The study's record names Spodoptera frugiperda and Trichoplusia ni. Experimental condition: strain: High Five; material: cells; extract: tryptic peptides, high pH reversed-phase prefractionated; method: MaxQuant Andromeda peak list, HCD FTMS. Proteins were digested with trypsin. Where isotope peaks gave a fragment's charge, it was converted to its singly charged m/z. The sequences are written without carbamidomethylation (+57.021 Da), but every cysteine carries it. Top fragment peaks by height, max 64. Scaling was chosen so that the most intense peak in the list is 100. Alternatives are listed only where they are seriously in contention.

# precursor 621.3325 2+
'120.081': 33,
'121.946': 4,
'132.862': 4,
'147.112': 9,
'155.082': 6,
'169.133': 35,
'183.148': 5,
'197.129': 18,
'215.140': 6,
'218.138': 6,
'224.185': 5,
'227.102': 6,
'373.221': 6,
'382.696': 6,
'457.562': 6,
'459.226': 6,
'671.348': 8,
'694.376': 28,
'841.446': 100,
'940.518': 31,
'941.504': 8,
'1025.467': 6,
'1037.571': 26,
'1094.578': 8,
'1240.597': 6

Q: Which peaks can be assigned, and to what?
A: 147.112: y1 +K; 694.376: y6; 841.446: y7 +F; 940.518: y8 +V; 1037.571: y9 +P; 1094.578: y10 +G; 155.082: internal-GP; 169.133: internal-PV-CO; 197.129: internal-PV; 459.226: internal-PVFN(+0.98); 120.081: imm. F

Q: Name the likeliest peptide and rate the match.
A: FGPVFN(+0.98)ATFLK (highly likely, 90%)

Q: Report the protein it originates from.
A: NPC intracellular cholesterol transporter 1 isoform X1 (LOC118272229, A0A9R0DMH8, Spodoptera frugiperda), residues 465 to 475; number of other genes with the same peptide: 2.